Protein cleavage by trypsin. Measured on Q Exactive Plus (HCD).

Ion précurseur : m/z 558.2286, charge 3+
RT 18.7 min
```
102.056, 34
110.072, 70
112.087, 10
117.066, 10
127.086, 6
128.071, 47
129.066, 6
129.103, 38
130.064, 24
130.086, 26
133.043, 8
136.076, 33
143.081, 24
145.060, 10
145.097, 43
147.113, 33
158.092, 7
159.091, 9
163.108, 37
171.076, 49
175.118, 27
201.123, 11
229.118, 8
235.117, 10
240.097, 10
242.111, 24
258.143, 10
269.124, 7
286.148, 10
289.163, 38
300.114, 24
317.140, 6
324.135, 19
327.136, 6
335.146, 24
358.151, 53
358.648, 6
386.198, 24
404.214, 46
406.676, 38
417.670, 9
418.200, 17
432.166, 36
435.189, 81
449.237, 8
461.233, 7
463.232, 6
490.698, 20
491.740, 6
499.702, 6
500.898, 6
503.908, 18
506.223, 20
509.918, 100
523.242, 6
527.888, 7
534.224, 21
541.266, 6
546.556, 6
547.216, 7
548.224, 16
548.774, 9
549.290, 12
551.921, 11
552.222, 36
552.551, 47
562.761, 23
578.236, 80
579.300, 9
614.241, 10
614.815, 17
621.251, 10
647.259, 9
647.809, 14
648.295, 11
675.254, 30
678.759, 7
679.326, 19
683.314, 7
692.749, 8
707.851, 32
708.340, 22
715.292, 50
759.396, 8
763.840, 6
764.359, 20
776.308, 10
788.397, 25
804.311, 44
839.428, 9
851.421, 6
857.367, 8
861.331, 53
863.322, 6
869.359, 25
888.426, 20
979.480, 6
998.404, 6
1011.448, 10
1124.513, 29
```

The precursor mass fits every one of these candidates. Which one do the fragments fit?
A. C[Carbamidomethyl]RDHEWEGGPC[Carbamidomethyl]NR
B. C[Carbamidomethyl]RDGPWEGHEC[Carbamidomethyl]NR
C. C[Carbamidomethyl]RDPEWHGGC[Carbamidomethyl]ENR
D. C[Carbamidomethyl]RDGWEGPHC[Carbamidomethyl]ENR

(D)

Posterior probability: 0.99
Annotated peaks: 102.056 imm(E), 110.072 imm(H), 112.087 imm(R-NH3), 133.043 a1, 158.092 y1-NH3, 159.091 imm(W), 175.118 y1, 235.117 internal PH, 289.163 y2, 300.114 b2-NH3, 317.140 b2, 358.151 y5^2+, 406.676 y6^2+, 418.200 y3, 432.166 b3, 435.189 y7^2+, 490.698 y8-H2O^2+, 499.702 y8^2+, 548.224 b9^2+, 552.222 prec-H2O^3+, 552.551 prec-NH3^3+, 578.236 y4, 621.251 y10^2+, 675.254 b5, 692.749 b11^2+, 715.292 y5, 776.308 a6, 804.311 b6, 861.331 b7, 869.359 y7, 998.404 y8